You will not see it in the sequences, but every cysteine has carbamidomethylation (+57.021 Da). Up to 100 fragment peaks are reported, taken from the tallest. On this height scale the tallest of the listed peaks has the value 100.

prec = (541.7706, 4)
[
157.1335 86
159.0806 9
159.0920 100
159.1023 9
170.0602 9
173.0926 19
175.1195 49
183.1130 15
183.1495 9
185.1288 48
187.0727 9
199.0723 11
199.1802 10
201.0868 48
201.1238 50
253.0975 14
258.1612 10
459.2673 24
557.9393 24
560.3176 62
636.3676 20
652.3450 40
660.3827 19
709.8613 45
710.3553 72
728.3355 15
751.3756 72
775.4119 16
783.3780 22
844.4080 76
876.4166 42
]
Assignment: LAEVWM[+15.9949]DEYKEIFYRR - strong
Monoisotopic mass: 2163.0459 Da | Mass error: +3.4 ppm | Bond coverage: 6 of 15 | From protein: Polypeptide N-acetylgalactosaminyltransferase 3 (Galnt3, P70419) | Location: 439-454 | Observed mass: 2163.053 Da
Fragment ions: 175.1195 is y1 | 652.3450 is y9++ | 709.8613 is y10++ | 783.3780 is y11++ | 876.4166 is y12++ | 185.1288 is b2 | 751.3756 is y11-CH4SO++ | 157.1335 is a2 | 173.0926 is AE-CO internal | 201.0868 is AE internal | 159.0920 is immonium W

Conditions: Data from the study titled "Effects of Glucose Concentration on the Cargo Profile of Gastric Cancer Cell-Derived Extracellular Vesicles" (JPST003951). The specimen is from Mus musculus. The study asks how glucose availability shapes the cargo of extracellular vesicles released by gastric cancer cells. GAN-KP mouse gastric cancer cells were cultured in normal glucose, high glucose or long-term high glucose (a model of chronic diabetes), and EVs from the conditioned media were profiled by proteomics and transcriptomics. Experimental condition: strain: GAN-KP gastric cancer cells; material: extracellular vesicles from conditioned medium. Protein cleavage by trypsin. The experiment used Q Exactive as its mass spectrometer.